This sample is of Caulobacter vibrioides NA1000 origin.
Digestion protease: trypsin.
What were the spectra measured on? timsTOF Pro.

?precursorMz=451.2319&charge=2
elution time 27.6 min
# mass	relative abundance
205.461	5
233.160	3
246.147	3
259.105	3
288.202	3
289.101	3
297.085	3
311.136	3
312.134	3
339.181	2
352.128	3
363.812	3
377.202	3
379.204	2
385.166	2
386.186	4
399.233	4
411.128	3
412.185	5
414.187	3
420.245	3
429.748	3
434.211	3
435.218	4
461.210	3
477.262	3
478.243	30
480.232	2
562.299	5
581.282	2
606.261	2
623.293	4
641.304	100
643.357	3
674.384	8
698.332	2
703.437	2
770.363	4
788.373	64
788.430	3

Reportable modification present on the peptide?
Negative.

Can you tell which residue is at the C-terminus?
Arginine [R].

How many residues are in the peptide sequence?
Length: 7 residues.

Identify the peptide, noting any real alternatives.
IFYTMAR
Posterior probability: 0.99
Other possibilities: n/a

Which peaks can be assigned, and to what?
a2 at 233.160, int(FY) at 311.136, y3 at 377.202, y6-NH3++ at 386.186, int(FYT) at 412.185, y4-NH3 at 461.210, y4 at 478.243, y5-H2O at 623.293, y5 at 641.304, y6-H2O at 770.363, y6 at 788.373